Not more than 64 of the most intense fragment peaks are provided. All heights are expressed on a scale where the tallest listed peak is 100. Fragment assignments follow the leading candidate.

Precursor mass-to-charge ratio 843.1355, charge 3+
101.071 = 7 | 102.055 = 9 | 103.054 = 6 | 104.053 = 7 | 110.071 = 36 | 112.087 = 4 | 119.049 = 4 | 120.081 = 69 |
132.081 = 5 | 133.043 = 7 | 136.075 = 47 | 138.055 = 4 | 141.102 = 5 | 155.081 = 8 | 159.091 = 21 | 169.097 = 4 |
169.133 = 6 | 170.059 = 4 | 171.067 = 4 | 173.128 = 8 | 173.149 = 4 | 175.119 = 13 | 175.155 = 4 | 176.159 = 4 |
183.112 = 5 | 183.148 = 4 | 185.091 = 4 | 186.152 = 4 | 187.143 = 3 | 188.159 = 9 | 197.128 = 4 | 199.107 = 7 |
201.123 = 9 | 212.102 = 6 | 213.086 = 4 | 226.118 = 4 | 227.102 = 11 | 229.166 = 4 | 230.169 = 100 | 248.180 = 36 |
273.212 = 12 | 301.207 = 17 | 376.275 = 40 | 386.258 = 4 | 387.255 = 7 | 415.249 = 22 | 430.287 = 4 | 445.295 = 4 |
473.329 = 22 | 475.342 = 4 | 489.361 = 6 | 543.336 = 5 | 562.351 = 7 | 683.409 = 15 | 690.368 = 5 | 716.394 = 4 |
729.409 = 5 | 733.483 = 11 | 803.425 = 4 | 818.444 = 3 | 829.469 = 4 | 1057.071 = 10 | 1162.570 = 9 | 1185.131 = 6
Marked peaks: 376.28 (y1) | 489.36 (y2) | 733.48 (y4) | 445.30 (y5(2+)) | 683.41 (y9(2+)) | 1057.07 (y16(2+)) | 301.21 (b1) | 415.25 (b2) | 716.39 (b5) | 803.43 (b6) | 1162.57 (b9) | 273.21 (a1) | 387.26 (a2) | 102.06 (immonium E) | 104.05 (immonium M) | 112.09 (immonium R-17) | 120.08 (immonium F) | 230.17 (tag ion)
Peptide candidates: {"[+229.1629]-ANPGFSMLDFLSERPFLK[+229.1629]": "99%"}
Modifications: a TMT 6/10/11-plex tag on the N-terminus and a TMT 6/10/11-plex tag on K18 | Molecular formula: C112[13C]8H185N25[15N]2O30S | Error: +5.4 ppm | Matched intensity: 48% | Bond coverage: 9 of 17 | Neutral mass: 2526.385 Da | Order not shown by the fragments: P3-F5, M7-D9, F10-E13, P15-F16

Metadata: Organism of origin: Bos taurus. Experimental condition: material: serum. Digested with trypsin. Which instrument? Q Exactive.